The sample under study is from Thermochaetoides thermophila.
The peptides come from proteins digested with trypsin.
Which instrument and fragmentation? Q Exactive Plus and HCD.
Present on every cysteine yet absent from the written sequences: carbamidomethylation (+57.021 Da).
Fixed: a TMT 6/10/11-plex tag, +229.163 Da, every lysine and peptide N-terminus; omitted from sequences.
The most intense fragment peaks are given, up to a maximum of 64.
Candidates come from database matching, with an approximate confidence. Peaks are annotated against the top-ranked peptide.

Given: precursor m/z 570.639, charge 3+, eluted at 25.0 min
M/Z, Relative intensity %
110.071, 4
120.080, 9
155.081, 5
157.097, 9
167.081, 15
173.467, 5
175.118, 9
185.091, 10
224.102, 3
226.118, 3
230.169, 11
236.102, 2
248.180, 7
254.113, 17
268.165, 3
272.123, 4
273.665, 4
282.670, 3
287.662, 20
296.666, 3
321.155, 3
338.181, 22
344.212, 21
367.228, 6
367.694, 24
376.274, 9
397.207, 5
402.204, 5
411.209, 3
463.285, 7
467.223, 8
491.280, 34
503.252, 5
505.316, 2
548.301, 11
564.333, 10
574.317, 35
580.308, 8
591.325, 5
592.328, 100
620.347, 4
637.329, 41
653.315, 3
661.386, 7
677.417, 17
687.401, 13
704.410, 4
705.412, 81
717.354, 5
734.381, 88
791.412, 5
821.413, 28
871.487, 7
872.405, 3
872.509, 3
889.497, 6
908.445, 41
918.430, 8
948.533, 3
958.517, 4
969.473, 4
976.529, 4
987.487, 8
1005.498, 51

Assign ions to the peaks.
120.080  immonium F
155.081  internal PG
157.097  internal PS-CO
167.081  internal PS-H2O
175.118  y(1)
185.091  internal PS
230.169  cleaved tag
254.113  internal PSS-H2O
268.165  internal PGI
272.123  internal PSS
321.155  y(2)-NH3
338.181  y(2)
344.212  b(1)
367.694  y(6)^2+
397.207  internal PGIE
402.204  y(7)-H2O^2+
411.209  y(7)^2+
463.285  a(2)
467.223  y(3)
491.280  b(2)
503.252  y(9)^2+
564.333  a(3)
574.317  b(3)-H2O
580.308  y(4)
592.328  b(3)
637.329  y(5)
677.417  a(4)
687.401  b(4)-H2O
705.412  b(4)
717.354  y(6)-NH3
734.381  y(6)
821.413  y(7)
871.487  b(6)-H2O
889.497  b(6)
908.445  y(8)
948.533  a(7)
958.517  b(7)-H2O
976.529  b(7)
987.487  y(9)-H2O
1005.498  y(9)

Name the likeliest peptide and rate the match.
NFTLPSSPGIEYR, probability 99%

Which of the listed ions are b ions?
b1, b2, b3, b4, b6 and b7.